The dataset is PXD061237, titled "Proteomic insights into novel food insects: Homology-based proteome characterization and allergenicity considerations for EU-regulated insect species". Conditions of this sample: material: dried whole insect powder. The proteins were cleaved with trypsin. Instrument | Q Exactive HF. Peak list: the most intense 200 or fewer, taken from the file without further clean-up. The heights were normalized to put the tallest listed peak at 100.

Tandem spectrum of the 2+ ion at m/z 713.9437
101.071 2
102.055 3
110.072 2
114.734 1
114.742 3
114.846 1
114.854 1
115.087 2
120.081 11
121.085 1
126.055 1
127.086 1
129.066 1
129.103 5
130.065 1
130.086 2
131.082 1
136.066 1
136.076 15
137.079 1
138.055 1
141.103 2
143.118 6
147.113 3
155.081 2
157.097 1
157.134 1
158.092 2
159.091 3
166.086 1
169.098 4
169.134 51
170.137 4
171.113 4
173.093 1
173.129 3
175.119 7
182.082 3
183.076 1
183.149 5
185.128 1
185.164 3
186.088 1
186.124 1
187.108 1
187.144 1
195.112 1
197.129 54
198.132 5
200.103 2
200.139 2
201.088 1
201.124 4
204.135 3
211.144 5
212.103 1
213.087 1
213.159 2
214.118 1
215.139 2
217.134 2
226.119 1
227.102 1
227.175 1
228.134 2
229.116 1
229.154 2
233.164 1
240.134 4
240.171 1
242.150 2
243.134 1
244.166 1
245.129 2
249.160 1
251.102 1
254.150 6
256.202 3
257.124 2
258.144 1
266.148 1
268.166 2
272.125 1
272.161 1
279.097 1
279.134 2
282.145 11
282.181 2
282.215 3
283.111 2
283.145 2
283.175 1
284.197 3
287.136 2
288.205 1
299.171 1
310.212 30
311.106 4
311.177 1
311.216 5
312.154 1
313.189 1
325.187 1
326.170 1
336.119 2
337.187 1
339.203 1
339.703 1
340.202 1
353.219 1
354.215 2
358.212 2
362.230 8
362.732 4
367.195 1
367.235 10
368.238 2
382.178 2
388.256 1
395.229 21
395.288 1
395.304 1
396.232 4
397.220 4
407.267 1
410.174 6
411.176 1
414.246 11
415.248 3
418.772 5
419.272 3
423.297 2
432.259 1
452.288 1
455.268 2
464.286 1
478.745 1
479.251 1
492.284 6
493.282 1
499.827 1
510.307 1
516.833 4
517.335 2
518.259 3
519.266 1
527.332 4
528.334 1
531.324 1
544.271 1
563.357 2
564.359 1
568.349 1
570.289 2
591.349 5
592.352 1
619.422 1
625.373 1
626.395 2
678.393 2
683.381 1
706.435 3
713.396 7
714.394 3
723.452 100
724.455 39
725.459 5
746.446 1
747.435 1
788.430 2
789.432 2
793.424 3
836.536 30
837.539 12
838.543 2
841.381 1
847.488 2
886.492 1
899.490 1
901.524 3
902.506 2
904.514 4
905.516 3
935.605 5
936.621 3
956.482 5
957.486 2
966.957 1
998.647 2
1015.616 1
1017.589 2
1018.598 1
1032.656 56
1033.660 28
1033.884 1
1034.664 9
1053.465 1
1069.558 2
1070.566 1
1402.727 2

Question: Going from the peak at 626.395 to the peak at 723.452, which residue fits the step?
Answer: Taking the difference yields 97.057, in agreement with proline (P), residue mass 97.053.

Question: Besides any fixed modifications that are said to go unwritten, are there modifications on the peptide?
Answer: Yes, this peptide carries cyclisation to pyroglutamate on the N-terminus.

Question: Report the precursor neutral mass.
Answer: The m/z less the proton mass (1.00728), all multiplied by 2, is 1425.873 Da.

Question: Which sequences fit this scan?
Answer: [-17.0265]-QAVLPVLPVLPAAR 99%

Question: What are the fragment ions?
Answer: immonium Q (101.07); internal PA-28 (141.10); internal AV-28 (143.12); a2 (155.08); y1-17 (158.09); internal PA (169.10); internal PV-28 (169.13); internal PV-28 13C (170.14); internal AV (171.11); y1 (175.12); b2 (183.08); internal LP-28 (183.15); internal VL-28 (185.16); internal PV (197.13); internal PV 13C (198.13); internal LP (211.14); internal VL (213.16); internal PAA (240.13); a3 (254.15); b3 (282.15); internal LPA (282.18); internal AVL (284.20); internal VLP (310.21); internal VLP 13C (311.22); internal LPAA (353.22); y7^2 (362.23); y7^2 13C (362.73); a4 (367.24); a4 13C (368.24); b4 (395.23); b4 13C (396.23); y4-17 (397.22); internal PVLP (407.27); y4 (414.25); y4 13C (415.25); y8^2 (418.77); y8^2 13C (419.27); internal LPVL (423.30); a5 (464.29); b5 (492.28); y5-17 (510.31); y10^2 (516.83); y10^2 13C (517.34); y5 (527.33); y5 13C (528.33); a6 (563.36); a6 13C (564.36); b6 (591.35); b6 13C (592.35); internal PVLPVL (619.42); y6 (626.40); y7 (723.45); y7 13C (724.46); y7 13C2 (725.46); y8 (836.54); y8 13C (837.54); y8 13C2 (838.54); y9 (935.61); y10 (1032.66); y10 13C (1033.66); y10 13C2 (1034.66)

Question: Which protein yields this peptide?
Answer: Cuticle protein NCP14.9 (A0A3Q8CR93, Locusta migratoria), residues 154 to 167.

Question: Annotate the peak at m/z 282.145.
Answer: Identity of m/z 282.145: b3 - the first 3 residues (QAV), charge 1+.

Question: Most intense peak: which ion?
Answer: That's y7 at m/z 723.452, in other words the last 7 residues (PVLPAAR), charge 1+.